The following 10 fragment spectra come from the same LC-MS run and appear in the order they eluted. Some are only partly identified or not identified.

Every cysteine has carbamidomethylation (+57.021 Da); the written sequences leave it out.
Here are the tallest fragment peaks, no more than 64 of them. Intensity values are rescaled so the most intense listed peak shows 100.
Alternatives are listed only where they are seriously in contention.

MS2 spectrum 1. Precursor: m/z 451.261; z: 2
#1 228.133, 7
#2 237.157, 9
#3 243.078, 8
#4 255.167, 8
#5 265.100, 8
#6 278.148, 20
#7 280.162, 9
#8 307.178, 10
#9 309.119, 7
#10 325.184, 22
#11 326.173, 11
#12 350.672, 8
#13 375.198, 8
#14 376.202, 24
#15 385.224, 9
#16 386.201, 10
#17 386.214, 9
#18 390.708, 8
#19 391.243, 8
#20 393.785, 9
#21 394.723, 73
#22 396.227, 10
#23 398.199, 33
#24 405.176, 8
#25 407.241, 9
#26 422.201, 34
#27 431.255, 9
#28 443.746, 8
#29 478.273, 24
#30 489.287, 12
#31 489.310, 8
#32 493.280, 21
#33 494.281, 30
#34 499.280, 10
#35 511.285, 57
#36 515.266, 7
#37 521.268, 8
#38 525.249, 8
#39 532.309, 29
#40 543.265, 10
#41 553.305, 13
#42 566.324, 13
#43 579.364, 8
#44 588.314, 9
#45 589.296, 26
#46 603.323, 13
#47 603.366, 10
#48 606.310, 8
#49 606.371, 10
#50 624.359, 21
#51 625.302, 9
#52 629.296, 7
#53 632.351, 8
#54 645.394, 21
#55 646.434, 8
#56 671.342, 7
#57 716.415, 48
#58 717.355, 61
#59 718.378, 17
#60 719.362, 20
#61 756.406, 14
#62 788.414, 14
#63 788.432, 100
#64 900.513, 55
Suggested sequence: IVT(-h2o)QSIMK - 75%
Assignments:
* 278.15 = y2 +MK
* 391.24 = y3 +I
* 478.27 = y4 +S
* 788.43 = y7 +VT(-h2o)Q
* 394.72 = y7^2+
* 511.29 = b5
* 624.36 = b6 +I
* 588.31 = y5-18
* 589.30 = y5-17
* 671.34 = y6-18
* 386.20 = y7-17^2+
* 493.28 = b5-18
* 606.37 = b6-18

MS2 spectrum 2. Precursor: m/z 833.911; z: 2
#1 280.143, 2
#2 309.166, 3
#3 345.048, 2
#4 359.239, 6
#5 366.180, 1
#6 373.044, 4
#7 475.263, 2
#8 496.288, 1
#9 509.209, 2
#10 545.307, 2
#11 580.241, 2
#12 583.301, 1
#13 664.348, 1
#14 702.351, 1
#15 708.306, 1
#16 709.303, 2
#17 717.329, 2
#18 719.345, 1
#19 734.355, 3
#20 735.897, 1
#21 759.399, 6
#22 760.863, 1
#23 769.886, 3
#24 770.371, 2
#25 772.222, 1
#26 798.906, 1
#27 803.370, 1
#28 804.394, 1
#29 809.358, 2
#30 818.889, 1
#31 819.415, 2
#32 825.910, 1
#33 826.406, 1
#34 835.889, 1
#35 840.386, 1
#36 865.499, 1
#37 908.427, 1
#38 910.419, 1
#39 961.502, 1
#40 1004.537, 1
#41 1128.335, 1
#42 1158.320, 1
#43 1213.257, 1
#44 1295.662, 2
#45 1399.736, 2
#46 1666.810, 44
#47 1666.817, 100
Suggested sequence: GAAHDGAQTVVDAN(deam)ALR - 90%
Assignments:
* 359.24 = y3 +ALR
* 545.31 = y5 +AN(deam)
* 759.40 = y7 +VD
* 734.36 = y14^2+
* 769.89 = y15^2+ +A
* 509.21 = b6
* 580.24 = b7 +A
* 708.31 = b8 +Q
* 809.36 = b9 +T
* 908.43 = b10 +V
* 760.86 = y15-18^2+
* 1666.82 = parent

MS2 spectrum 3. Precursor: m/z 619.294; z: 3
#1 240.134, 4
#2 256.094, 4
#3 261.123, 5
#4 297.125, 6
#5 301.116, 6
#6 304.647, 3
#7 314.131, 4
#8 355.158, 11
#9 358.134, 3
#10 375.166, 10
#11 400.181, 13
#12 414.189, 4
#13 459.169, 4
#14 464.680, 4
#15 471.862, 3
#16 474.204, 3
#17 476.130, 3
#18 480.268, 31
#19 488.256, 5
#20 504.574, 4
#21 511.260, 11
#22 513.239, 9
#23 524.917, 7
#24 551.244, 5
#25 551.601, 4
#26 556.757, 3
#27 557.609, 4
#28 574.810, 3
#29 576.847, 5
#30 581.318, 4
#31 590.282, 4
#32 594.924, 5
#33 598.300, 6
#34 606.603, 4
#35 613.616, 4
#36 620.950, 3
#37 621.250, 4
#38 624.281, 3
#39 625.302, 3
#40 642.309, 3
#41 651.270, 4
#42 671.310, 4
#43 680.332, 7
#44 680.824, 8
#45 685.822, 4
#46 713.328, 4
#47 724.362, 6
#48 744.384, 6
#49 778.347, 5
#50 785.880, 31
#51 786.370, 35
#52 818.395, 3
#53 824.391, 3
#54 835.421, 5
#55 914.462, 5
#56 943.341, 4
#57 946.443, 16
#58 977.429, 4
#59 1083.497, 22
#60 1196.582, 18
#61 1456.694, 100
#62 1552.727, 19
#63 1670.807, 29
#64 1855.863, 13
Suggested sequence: N(deam)AVNPYLHSDYTPAHR - 55%; else NAVN(deam)PYLHSDYTPAHR - 40%
Positional isomers that this scan does not fully resolve.
Assignments, assuming the first:
* 480.27 = y4
* 581.32 = y5 +T
* 744.38 = y6 +Y
* 946.44 = y8 +SD
* 1083.50 = y9 +H
* 1196.58 = y10 +L
* 680.33 = y11^2+ +Y
* 1456.69 = y12 +P
* 785.88 = y13^2+ +N
* 835.42 = y14^2+ +V
* 400.18 = b4
* 556.76 = b10^2+
* 590.28 = y10-17^2+
* 671.31 = y11-18^2+
* 1552.73 = y13-18
* 613.62 = parent-17^3+
* 261.12 = int. PY
* 375.17 = int. NPY
* 488.26 = int. NPYL
* 598.30 = int. PYLHS
* 713.33 = int. PYLHSD

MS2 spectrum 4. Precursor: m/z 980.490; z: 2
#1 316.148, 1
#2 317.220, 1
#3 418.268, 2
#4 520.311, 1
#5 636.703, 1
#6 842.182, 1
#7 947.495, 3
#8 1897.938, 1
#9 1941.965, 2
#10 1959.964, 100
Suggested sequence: SVEIGAAYRNSEYTTIGK isolated at M+1 - 40%; else SVEIGAAYRN(deam)SEYTTIGK - 15%
Either deamidation, or the instrument picked a heavier isotope.
Assignments, assuming the first:
* 317.22 = y3 +IGK
* 418.27 = y4 +T
* 316.15 = b3 +SVE
* 947.50 = b9

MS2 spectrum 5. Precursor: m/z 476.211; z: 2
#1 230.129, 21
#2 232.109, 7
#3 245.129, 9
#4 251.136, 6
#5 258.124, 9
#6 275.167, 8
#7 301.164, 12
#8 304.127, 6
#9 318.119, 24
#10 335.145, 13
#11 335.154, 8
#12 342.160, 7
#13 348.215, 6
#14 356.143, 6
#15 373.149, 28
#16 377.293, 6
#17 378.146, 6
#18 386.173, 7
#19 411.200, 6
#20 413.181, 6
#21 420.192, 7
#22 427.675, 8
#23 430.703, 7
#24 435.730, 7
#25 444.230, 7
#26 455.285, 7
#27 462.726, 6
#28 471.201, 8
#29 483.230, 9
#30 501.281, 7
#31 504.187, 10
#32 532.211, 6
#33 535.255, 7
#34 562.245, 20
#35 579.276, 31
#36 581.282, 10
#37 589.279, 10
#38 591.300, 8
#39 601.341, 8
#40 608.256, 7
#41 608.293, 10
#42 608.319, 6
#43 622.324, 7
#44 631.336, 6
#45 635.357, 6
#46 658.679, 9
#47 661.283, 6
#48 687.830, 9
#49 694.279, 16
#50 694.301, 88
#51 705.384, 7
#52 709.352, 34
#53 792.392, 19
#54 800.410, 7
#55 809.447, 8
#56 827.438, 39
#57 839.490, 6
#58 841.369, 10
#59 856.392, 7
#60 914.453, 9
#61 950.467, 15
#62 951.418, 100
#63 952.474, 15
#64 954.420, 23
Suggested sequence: no confident match

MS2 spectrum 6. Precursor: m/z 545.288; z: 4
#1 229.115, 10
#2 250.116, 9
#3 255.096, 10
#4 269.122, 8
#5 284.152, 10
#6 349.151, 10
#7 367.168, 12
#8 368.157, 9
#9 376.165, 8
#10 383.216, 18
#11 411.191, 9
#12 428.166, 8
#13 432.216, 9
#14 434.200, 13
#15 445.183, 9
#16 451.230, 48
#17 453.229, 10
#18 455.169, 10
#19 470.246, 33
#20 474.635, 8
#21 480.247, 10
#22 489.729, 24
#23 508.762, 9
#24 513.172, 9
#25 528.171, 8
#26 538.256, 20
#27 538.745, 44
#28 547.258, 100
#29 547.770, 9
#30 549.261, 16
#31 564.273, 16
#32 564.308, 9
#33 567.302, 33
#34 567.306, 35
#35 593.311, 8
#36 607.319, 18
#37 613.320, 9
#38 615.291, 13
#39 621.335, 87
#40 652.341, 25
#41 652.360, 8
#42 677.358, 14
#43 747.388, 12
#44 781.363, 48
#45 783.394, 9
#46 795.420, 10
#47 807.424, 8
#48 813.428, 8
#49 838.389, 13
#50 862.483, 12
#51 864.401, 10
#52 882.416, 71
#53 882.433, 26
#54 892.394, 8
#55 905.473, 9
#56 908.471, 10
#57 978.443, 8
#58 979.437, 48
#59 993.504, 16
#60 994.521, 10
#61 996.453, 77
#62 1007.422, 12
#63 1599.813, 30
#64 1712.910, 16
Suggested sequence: unidentified

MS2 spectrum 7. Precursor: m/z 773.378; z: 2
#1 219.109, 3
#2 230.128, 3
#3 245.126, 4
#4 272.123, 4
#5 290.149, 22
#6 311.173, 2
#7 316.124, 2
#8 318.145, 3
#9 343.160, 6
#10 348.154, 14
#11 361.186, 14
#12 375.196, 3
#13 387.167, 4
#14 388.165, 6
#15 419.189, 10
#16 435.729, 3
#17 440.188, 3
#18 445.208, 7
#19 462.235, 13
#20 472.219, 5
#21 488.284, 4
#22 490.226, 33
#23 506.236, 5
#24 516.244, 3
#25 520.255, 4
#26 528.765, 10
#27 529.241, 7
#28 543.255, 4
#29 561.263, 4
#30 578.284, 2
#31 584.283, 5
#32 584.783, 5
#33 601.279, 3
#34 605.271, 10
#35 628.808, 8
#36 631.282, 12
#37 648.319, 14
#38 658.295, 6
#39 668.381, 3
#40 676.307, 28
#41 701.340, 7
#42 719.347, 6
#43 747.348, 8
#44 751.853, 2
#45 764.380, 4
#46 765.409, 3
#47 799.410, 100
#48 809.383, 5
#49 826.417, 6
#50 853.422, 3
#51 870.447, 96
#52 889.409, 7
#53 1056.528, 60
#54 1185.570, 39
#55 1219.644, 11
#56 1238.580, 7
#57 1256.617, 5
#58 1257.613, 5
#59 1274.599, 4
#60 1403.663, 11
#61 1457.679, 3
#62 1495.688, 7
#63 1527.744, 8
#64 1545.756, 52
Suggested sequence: AAFAEWAMT(-h2o)PLAER - 85%
Assignments:
* 375.20 = y3 +AER
* 488.28 = y4 +L
* 668.38 = y6 +T(-h2o)P
* 799.41 = y7 +M
* 870.45 = y8 +A
* 435.73 = y8^2+
* 1056.53 = y9 +W
* 528.77 = y9^2+
* 1185.57 = y10 +E
* 1256.62 = y11 +A
* 628.81 = y11^2+
* 1403.66 = y12 +F
* 290.15 = b3 +AAF
* 361.19 = b4 +A
* 490.23 = b5 +E
* 676.31 = b6 +W
* 747.35 = b7 +A
* 853.42 = y8-17
* 520.26 = y9-17^2+
* 584.28 = y10-18^2+
* 584.78 = y10-17^2+
* 1238.58 = y11-18
* 1457.68 = y13-17
* 472.22 = b5-18
* 658.30 = b6-18
* 462.24 = a5
* 719.35 = a7
* 764.38 = parent-18^2+
* 1545.76 = parent
* 348.15 = int. FAE
* 387.17 = int. AEW
* 419.19 = int. AFAE
* 1257.61 = y11 isotope

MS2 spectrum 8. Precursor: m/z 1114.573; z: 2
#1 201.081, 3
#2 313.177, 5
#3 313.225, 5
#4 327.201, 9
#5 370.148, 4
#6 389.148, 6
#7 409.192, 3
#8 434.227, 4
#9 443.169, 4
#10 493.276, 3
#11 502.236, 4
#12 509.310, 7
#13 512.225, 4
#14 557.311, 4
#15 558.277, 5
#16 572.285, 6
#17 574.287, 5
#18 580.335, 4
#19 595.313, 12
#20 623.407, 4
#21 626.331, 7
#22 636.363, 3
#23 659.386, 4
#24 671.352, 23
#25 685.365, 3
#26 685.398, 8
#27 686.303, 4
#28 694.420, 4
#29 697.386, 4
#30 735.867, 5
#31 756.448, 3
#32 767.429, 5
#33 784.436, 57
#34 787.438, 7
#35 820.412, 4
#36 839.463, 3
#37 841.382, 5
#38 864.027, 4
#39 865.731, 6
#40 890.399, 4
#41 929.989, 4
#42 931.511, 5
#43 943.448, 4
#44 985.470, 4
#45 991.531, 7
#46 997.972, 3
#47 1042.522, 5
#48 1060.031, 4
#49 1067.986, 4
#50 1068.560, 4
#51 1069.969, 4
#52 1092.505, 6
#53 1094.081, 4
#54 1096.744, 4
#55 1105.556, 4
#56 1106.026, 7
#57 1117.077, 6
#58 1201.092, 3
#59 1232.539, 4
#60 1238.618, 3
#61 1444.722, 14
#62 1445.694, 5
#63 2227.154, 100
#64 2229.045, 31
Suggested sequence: VGGLACILPGNAN(deam)PGAGLDAYVK - 30%
Assignments:
* 595.31 = y5
* 1105.56 = y11
* 1444.72 = y15
* 327.20 = b4
* 558.28 = b6 +AC
* 671.35 = b7 +I
* 784.44 = b8 +L
* 1238.62 = b13
* 1445.69 = b16-18
* 756.45 = a8

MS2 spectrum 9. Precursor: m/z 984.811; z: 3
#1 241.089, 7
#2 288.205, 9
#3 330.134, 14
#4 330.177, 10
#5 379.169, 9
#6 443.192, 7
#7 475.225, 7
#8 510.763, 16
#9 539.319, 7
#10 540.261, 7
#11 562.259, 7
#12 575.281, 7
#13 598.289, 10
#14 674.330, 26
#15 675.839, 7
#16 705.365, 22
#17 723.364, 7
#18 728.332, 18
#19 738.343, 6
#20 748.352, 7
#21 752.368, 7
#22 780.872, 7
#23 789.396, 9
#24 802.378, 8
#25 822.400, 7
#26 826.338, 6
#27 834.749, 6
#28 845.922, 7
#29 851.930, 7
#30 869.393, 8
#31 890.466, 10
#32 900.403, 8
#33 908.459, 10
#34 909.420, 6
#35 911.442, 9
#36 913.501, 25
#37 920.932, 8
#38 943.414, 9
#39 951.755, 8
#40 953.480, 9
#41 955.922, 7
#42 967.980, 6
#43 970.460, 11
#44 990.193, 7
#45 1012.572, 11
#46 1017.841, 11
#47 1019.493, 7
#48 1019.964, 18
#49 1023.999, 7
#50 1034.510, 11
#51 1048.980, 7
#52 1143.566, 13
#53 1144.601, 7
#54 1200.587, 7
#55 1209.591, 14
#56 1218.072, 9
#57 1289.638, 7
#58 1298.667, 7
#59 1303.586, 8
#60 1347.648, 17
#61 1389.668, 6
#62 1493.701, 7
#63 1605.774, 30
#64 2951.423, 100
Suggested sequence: GNSVYFPDRVEPMLPETLSN(deam)GLCSLR - 40%
Assignments:
* 288.21 = y2 +LR
* 705.37 = y6
* 510.76 = y9^2+ +LSN(deam)
* 1347.65 = y12 +PET
* 674.33 = y12^2+
* 1605.77 = b14
* 851.93 = b15^2+ +P
* 1209.59 = b22^2+
* 1389.67 = b25^2+ +CSL
* 802.38 = y7-18
* 1289.64 = y22-17^2+
* 241.09 = b3-18
* 738.34 = b13-17^2+
* 1200.59 = b22-18^2+

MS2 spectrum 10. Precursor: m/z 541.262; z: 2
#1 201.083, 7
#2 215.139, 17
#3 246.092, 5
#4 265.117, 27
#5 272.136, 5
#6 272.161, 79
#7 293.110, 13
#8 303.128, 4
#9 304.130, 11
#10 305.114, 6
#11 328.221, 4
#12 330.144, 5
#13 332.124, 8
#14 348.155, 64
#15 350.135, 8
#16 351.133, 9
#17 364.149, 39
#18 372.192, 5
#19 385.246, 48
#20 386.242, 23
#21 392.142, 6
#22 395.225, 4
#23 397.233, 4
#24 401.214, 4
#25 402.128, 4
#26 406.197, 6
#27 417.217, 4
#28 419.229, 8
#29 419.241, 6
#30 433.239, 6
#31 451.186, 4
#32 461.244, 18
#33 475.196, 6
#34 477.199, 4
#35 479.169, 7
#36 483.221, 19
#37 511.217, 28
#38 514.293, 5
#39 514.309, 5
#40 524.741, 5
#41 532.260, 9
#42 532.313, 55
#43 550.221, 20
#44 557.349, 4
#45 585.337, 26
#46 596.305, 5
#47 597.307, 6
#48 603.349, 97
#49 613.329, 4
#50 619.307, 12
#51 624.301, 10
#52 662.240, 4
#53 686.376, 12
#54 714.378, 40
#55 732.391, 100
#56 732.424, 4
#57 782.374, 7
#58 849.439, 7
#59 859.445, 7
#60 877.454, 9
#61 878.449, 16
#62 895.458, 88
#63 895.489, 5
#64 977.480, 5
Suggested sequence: DAYEAFLGT(-h2o)L - 85%
Assignments:
* 215.14 = y2 +T(-h2o)L
* 272.16 = y3 +G
* 385.25 = y4 +L
* 532.31 = y5 +F
* 603.35 = y6 +A
* 732.39 = y7 +E
* 895.46 = y8 +Y
* 350.14 = b3 +DAY
* 550.22 = b5 +EA
* 514.31 = y5-18
* 585.34 = y6-18
* 714.38 = y7-18
* 877.45 = y8-18
* 332.12 = b3-18
* 532.26 = parent-18^2+
* 330.14 = int. EAF-18
* 348.16 = int. EAF
* 364.15 = int. AYE
* 511.22 = int. YEAF

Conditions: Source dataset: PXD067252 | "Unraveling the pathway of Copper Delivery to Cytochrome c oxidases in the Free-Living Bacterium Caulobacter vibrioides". The sample was prepared from Caulobacter vibrioides NA1000. The sample: strain: NA1000; material: whole cells. Digestion of the proteins employed trypsin. The experiment used timsTOF Pro as its mass spectrometer.